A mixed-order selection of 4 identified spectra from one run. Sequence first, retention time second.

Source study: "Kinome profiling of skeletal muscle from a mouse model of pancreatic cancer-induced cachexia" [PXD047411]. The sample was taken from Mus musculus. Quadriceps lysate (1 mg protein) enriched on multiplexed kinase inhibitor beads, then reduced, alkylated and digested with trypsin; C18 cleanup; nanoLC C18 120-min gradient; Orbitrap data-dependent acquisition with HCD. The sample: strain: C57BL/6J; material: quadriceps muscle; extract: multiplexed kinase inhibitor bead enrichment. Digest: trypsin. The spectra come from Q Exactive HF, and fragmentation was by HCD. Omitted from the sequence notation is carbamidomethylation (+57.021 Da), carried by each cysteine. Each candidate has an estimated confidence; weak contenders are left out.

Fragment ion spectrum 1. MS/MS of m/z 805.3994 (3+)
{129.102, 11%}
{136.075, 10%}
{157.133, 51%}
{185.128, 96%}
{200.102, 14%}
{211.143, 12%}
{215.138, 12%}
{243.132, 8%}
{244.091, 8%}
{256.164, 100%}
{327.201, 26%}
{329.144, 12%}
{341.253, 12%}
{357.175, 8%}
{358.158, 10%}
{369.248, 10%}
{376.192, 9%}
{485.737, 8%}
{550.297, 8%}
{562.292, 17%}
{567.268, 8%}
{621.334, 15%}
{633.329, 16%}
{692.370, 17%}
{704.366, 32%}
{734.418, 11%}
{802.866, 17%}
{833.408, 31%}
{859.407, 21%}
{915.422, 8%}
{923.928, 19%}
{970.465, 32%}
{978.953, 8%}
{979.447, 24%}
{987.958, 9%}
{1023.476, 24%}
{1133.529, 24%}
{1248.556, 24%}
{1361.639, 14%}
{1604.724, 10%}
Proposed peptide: IAALAQELNELDYHEAASVNSR [99%]
Identified fragments: 376.19 = y3, 562.29 = y5, 633.33 = y6, 704.37 = y7, 833.41 = y8, 970.47 = y9, 485.74 = y9²⁺, 1133.53 = y10, 567.27 = y10²⁺, 1248.56 = y11, 1361.64 = y12, 1604.72 = y14, 802.87 = y14²⁺, 859.41 = y15²⁺, 923.93 = y16²⁺, 987.96 = y17²⁺, 1023.48 = y18²⁺, 185.13 = b2, 256.16 = b3, 369.25 = b4, 915.42 = y16-NH3²⁺, 978.95 = y17-H2O²⁺, 979.45 = y17-NH3²⁺, 157.13 = a2, 341.25 = a4, 200.10 = internal-AQ, 215.14 = internal-EL-CO, 243.13 = internal-EL, 244.09 = internal-NE, 327.20 = internal-AALA, 329.14 = internal-AQE, 357.18 = internal-ELN, 358.16 = internal-ELD, 136.08 = Y immonium
RT (min): 85.9

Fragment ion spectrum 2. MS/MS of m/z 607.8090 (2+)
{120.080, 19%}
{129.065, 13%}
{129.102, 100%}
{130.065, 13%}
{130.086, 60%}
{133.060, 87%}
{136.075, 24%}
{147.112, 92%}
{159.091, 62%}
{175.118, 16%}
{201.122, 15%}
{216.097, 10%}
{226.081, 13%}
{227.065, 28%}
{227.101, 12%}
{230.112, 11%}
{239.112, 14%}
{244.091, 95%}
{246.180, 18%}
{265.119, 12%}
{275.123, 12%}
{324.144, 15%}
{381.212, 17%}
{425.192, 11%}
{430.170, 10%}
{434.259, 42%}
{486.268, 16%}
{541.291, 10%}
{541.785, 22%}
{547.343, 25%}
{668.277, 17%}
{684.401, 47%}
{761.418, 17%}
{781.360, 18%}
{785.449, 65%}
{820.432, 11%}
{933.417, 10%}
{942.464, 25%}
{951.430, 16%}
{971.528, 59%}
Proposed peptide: DQWTHISTVK [99%]
Identified fragments: 147.11 = y1, 246.18 = y2, 434.26 = y4, 547.34 = y5, 684.40 = y6, 785.45 = y7, 971.53 = y8, 486.27 = y8²⁺, 244.09 = b2, 430.17 = b3, 668.28 = b5, 781.36 = b6, 129.10 = y1-H2O, 130.09 = y1-NH3, 541.29 = y9-H2O²⁺, 541.79 = y9-NH3²⁺, 226.08 = b2-H2O, 227.07 = b2-NH3, 951.43 = b8-H2O, 216.10 = a2, 201.12 = internal-IS, 239.11 = internal-TH, 425.19 = internal-WTH, 159.09 = W immonium
RT (min): 39.3

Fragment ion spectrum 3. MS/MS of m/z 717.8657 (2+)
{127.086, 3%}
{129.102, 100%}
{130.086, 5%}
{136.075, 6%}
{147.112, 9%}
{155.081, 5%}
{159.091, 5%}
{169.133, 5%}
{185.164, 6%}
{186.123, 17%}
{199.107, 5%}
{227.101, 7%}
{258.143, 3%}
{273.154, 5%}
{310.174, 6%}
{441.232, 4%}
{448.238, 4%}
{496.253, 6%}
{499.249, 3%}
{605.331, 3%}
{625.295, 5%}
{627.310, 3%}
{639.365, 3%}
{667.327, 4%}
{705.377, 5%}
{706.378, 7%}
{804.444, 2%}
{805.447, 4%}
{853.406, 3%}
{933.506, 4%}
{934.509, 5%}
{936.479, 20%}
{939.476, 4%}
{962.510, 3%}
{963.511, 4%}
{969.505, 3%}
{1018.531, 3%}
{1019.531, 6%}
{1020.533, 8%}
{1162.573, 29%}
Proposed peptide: SGKPEPTIEWYK [99%]
Identified fragments: 147.11 = y1, 310.17 = y2, 496.25 = y3, 625.30 = y4, 936.48 = y7, 1162.57 = y9, 273.15 = b3, 499.25 = b5, 939.48 = b9, 129.10 = y1-H2O, 130.09 = y1-NH3, 441.23 = internal-EPTI, 627.31 = internal-PTIEW, 667.33 = internal-PEPTIE, 136.08 = Y immonium, 159.09 = W immonium
RT (min): 59.3

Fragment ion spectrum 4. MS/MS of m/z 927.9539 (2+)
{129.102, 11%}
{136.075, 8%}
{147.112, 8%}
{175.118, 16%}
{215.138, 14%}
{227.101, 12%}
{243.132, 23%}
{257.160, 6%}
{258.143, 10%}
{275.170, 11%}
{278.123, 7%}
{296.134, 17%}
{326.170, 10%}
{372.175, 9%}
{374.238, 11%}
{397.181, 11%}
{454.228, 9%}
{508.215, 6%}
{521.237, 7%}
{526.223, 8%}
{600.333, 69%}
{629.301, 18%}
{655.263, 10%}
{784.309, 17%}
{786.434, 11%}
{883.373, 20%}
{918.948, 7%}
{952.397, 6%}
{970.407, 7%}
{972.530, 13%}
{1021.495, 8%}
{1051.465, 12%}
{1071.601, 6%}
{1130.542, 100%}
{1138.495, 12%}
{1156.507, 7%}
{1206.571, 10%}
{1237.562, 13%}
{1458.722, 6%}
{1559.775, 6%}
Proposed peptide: ASHTEEEVSVSVPEVQK [99%]
Identified fragments: 147.11 = y1, 275.17 = y2, 374.24 = y3, 600.33 = y5, 786.43 = y7, 972.53 = y9, 1071.60 = y10, 1458.72 = y13, 1559.78 = y14, 296.13 = b3, 397.18 = b4, 526.22 = b5, 655.26 = b6, 784.31 = b7, 883.37 = b8, 970.41 = b9, 1156.51 = b11, 129.10 = y1-H2O, 257.16 = y2-H2O, 258.14 = y2-NH3, 278.12 = b3-H2O, 508.22 = b5-H2O, 952.40 = b9-H2O, 1051.47 = b10-H2O, 1138.50 = b11-H2O, 1237.56 = b12-H2O, 918.95 = precursor-H2O²⁺, 227.10 = internal-PE, 326.17 = internal-VPE, 454.23 = internal-PEVQ
RT (min): 47.7